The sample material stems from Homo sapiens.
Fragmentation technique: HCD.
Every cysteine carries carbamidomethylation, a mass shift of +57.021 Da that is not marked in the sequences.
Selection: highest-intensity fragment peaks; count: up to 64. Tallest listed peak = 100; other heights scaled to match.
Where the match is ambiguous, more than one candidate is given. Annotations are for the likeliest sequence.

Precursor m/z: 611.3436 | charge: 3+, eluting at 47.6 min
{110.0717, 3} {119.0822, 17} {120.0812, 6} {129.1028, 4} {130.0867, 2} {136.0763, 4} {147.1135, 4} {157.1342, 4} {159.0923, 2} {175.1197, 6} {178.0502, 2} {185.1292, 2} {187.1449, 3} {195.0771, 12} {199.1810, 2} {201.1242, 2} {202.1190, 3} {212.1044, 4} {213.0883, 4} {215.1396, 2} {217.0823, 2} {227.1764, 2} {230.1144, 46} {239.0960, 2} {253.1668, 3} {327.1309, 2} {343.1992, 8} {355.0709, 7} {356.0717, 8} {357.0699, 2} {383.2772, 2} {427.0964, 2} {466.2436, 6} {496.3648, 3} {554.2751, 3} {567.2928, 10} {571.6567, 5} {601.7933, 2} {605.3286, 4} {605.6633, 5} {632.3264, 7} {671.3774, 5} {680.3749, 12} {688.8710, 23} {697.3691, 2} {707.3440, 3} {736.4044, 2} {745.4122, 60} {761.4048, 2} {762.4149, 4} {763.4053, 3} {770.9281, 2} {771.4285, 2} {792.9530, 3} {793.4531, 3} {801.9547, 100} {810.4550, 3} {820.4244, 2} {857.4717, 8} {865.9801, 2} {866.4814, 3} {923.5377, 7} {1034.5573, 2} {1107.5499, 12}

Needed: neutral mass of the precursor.
Neutral mass: 1831.009 Da; formula: (m/z − 1.00728) × 3.

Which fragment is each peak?
imm(F) (120.08); y(1) (175.12); internal-LT-CO (187.14); internal-IL-CO (199.18); a(2) (202.12); b(2)-H2O (212.10); b(2)-NH3 (213.09); internal-LT (215.14); internal-IL (227.18); b(2) (230.11); b(3) (343.20); internal-LLR (383.28); y(4) (466.24); internal-ILLR (496.36); y(11)^2 (554.28); y(5) (567.29); parent-NH3^3 (605.66); y(12)^2 (632.33); y(6) (680.37); y(13)^2 (688.87); y(14)-H2O^2 (736.40); y(14)^2 (745.41); y(15)-H2O^2 (792.95); y(15)-H2O^2 M+1 (793.45); y(15)^2 (801.95); y(16)-NH3^2 (857.47); y(16)^2 (865.98); y(16)^2 M+1 (866.48); y(11) (1107.55)

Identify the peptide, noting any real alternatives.
TQILLRPGASDLTGSFR
Reliability: 99%
Also possible: -

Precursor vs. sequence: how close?
Error +7.5 ppm vs. calculated m/z 611.3390.